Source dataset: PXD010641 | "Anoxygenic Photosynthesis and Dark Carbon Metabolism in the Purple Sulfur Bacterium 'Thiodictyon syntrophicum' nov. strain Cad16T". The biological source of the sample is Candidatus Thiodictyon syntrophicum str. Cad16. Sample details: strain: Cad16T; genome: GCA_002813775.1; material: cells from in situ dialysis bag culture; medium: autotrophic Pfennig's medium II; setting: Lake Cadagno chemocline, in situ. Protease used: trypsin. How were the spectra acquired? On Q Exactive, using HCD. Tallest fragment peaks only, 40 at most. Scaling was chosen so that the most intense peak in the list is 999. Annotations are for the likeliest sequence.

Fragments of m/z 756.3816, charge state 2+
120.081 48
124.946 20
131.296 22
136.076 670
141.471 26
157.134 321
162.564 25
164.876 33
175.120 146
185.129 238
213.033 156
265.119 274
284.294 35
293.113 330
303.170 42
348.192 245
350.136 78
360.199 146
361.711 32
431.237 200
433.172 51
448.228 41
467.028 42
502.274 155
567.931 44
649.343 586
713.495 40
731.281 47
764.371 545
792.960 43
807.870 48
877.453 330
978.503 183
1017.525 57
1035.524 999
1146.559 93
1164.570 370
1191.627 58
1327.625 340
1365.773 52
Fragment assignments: 175.120 -> y1, 360.199 -> y3, 431.237 -> y4, 502.274 -> y5, 649.343 -> y6, 764.371 -> y7, 877.453 -> y8, 978.503 -> y9, 1035.524 -> y10, 1164.570 -> y11, 1327.625 -> y12, 185.129 -> b2, 348.192 -> b3, 1146.559 -> y11-H2O, 157.134 -> a2, 265.119 -> internal-YE-CO, 293.113 -> internal-YE, 350.136 -> internal-YEG, 120.081 -> Imm-F, 136.076 -> Imm-Y
Proposed peptide: AIYEGTLDFAAGQR (0.99)
PTMs: none; Chemical formula: C67H102N18O22; Theoretical neutral mass: 1510.7416 Da; Error: +4.7 ppm; Bonds covered: 11 of 13; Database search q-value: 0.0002; From protein: 1-(5-phosphoribosyl)-5-[(5-phosphoribosylamino)methylideneamino] imidazole-4-carboxamide isomerase (hisA, A0A2K8U5P3); Species: Candidatus Thiodictyon; Observed mass: 1510.749 Da; Order not shown by the fragments: A1-I2, G12-Q13